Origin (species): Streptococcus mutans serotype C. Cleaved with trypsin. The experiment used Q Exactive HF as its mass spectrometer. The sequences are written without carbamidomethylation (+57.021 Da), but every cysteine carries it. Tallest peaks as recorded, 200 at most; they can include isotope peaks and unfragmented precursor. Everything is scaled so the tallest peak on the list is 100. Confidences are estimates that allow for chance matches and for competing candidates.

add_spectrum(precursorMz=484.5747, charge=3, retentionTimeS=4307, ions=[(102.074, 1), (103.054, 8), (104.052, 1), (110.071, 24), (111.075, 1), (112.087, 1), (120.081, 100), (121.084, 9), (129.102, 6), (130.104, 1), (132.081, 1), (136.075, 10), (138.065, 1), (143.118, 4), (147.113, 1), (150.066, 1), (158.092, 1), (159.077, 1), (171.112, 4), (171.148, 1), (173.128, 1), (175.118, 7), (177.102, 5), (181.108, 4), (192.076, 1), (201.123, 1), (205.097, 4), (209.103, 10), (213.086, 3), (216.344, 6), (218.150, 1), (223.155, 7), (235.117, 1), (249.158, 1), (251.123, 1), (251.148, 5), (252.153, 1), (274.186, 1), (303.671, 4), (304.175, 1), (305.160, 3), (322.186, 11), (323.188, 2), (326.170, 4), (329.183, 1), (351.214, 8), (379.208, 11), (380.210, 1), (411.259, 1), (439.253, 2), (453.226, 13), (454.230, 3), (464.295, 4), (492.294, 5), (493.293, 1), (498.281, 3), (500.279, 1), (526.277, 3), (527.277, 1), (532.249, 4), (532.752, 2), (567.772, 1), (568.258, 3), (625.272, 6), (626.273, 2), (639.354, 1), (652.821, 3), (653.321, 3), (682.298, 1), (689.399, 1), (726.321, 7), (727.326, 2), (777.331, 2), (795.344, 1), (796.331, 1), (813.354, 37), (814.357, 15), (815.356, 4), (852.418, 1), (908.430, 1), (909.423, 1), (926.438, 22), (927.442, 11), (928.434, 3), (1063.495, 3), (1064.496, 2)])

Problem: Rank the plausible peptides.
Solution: FGLAHISTGDMFR [secure]

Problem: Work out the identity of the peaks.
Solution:
y1 175.118
y2 322.186
y3 453.226
y4 568.258
y5 625.272
y6 726.321
y7 813.354
y8 926.438
y9 1063.495
y9++ 532.249
y10++ 567.772
y12++ 652.821
b2 205.097
b5 526.277
b6 639.354
y1-NH3 158.092
y2-H2O 304.175
y2-NH3 305.160
y7-H2O 795.344
y7-NH3 796.331
y8-H2O 908.430
a2 177.102
a5 498.281
int. GL-CO 143.118
int. TG 159.077
int. GL 171.112
int. IS-CO 173.128
int. AH-CO 181.108
int. IS 201.123
int. AH 209.103
int. HI-CO 223.155
int. HI 251.148
int. GLAH 379.208
Imm-M 104.052
Imm-H 110.071
Imm-R-NH3 112.087
Imm-F 120.081
Imm-H iso1 111.075
Imm-F iso1 121.084
int. HI iso1 252.153
y2 iso1 323.188
int. GLAH iso1 380.210
y3 iso1 454.230
b5 iso1 527.277
y9++ iso1 532.752
y5 iso1 626.273
y12++ iso1 653.321
y6 iso1 727.326
y7 iso1 814.357
y7 iso2 815.356
y8 iso1 927.442
y9 iso1 1064.496

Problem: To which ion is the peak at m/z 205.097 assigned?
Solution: m/z 205.097 is identified as b2, representing the first 2 residues (FG), charge 1+.

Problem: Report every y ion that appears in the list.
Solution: y1, y2, y3, y4, y5, y6, y7, y8, y9, y10 and y12.

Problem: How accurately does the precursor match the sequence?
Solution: The calculated value is m/z 484.5748, and the resulting error is -0.3 ppm.